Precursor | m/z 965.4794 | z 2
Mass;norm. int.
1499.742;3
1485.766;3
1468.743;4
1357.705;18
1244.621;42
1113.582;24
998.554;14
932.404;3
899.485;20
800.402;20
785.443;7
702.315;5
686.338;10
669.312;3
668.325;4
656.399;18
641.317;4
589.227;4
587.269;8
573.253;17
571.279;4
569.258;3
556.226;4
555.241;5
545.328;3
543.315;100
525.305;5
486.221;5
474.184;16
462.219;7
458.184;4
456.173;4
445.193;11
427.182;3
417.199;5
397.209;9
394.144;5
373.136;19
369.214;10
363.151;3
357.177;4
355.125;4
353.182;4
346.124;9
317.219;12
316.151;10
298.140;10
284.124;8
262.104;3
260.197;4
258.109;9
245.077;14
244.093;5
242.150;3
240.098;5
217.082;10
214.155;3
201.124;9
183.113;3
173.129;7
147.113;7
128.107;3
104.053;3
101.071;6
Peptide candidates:
* VTDEQIMDVNELPEGIK - 0.99
Molecular formula: C82H136N20O31S
Mass error: +2.1 ppm
Share of listed intensity explained: 84%
Bonds covered: 14 of 16
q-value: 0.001
Cleavage: one end was not made by the enzyme
Fragment assignments:
y1: 147.113
y2: 260.197
y3: 317.219
y5: 543.315
y6: 656.399
y7: 785.443
y8: 899.485
y9: 998.554
y10: 1113.582
y11: 1244.621
y12: 1357.705
y13: 1485.766
b2: 201.124
b3: 316.151
b4: 445.193
b5: 573.253
b6: 686.338
b8: 932.404
y5-H2O: 525.305
y13-NH3: 1468.743
b2-H2O: 183.113
b3-H2O: 298.140
b4-H2O: 427.182
b5-H2O: 555.241
b5-NH3: 556.226
b6-H2O: 668.325
b6-NH3: 669.312
a2: 173.129
a4: 417.199
internal QI-CO: 214.155
internal TD: 217.082
internal EQ-H2O: 240.098
internal QI: 242.150
internal NE: 244.093
internal DE: 245.077
internal EQ: 258.109
internal PEG: 284.124
internal TDE: 346.124
internal DEQ-H2O: 355.125
internal NEL: 357.177
internal DEQ: 373.136
internal LPEG: 397.209
internal TDEQ: 474.184
internal DEQI: 486.221
imm(Q): 101.071
imm(M): 104.053

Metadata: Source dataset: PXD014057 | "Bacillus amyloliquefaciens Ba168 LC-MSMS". The sample is from Bacillus amyloliquefaciens. Shotgun proteomic profiling of the secreted proteins of the biocontrol strain Bacillus amyloliquefaciens Ba168 to identify antimicrobial proteins active against apple blue mold (Penicillium expansum). A single culture supernatant protein sample was analysed; no comparative groups. The sample: strain: Ba168 (CGMCC 6462); material: culture supernatant proteins; medium: inorganic nitrogen medium (glucose, ammonium sulfate); time: 72 h; extract: ammonium sulfate precipitate, tryptic digest. Proteins were digested with trypsin. Spectrometer: Q Exactive.